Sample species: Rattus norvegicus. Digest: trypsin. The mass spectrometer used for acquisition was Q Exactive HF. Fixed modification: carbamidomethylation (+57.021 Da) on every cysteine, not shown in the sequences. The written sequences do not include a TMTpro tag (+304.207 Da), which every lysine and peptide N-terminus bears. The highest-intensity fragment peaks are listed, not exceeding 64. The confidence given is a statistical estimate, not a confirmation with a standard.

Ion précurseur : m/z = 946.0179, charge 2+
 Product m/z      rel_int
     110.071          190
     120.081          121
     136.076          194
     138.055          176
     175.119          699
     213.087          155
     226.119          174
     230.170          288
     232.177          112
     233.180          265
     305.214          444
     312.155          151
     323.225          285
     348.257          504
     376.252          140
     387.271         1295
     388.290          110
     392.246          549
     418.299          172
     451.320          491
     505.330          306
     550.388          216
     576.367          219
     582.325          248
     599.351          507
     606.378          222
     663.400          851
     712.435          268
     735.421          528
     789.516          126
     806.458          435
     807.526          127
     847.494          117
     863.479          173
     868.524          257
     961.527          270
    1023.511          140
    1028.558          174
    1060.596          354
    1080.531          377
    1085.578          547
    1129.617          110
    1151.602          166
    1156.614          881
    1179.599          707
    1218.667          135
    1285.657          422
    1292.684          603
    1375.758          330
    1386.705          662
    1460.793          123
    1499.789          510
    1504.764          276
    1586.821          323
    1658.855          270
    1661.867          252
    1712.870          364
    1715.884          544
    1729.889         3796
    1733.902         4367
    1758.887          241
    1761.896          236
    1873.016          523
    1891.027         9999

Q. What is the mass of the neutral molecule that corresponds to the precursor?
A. 1890.021 Da, from (m/z − 1.00728) × 2.

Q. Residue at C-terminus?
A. The residue is arginine (R).

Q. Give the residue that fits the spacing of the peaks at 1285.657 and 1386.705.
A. The peaks are 101.048 apart, matching threonine (T) with residue mass 101.048.

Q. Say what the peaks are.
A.
- 175.119: y1 +R
- 387.271: y3 +VL
- 599.351: y5 +PD
- 712.435: y6 +L
- 868.524: y8 +GV
- 1028.558: y9 +C
- 1085.578: y10 +G
- 1156.614: y11 +A
- 1285.657: y12 +E
- 1386.705: y13 +T
- 1499.789: y14 +L
- 392.246: b1 +S
- 505.330: b2 +L
- 606.378: b3 +T
- 735.421: b4 +E
- 806.458: b5 +A
- 863.479: b6 +G
- 1023.511: b7 +C
- 1080.531: b8 +G
- 1179.599: b9 +V
- 1292.684: b10 +L
- 1504.764: b12 +PD
- 582.325: y5-NH3
- 1151.602: a9
- 1891.027: prec
- 312.155: internal PDV
- 305.214: whole tag

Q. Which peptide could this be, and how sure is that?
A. SLTEAGCGVLPDVLR
Estimated confidence: confident, 99%

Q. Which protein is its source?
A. Ribonuclease inhibitor (Rnh1, P29315), residues 91 to 105.

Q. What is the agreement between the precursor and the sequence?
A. A theoretical m/z of 946.0175 puts the error at +0.4 ppm.

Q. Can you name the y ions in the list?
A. y1, y3, y5, y6, y8, y9, y10, y11, y12, y13 and y14.